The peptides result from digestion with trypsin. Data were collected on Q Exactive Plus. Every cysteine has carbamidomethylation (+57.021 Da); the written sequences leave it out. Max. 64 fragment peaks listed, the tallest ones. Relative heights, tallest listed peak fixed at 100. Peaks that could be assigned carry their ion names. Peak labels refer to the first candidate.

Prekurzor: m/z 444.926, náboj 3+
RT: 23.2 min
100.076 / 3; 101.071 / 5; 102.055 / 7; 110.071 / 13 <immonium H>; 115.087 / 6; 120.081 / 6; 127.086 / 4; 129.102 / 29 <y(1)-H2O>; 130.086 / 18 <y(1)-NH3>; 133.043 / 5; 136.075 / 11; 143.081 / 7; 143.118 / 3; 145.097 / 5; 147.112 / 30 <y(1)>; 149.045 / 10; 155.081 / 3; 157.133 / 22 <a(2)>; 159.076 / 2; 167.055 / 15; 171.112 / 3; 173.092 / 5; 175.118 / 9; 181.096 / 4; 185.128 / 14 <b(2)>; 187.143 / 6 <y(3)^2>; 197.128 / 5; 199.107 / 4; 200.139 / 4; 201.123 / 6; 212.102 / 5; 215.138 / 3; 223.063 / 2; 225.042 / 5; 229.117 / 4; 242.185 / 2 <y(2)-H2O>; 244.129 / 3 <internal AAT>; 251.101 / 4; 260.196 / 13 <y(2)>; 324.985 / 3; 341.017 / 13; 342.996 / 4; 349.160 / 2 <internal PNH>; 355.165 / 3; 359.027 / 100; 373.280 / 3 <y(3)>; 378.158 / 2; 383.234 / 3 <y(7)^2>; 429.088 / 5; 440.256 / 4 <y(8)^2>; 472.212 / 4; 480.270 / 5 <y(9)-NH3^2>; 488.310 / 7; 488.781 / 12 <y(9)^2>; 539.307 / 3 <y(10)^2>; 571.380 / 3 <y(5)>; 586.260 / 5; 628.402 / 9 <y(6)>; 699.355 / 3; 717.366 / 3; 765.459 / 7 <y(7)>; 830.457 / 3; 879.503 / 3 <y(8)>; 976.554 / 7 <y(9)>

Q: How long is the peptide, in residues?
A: Number of residues: 13.

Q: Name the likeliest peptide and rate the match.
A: IAATPNHGPTILK
Est. probability: 0.99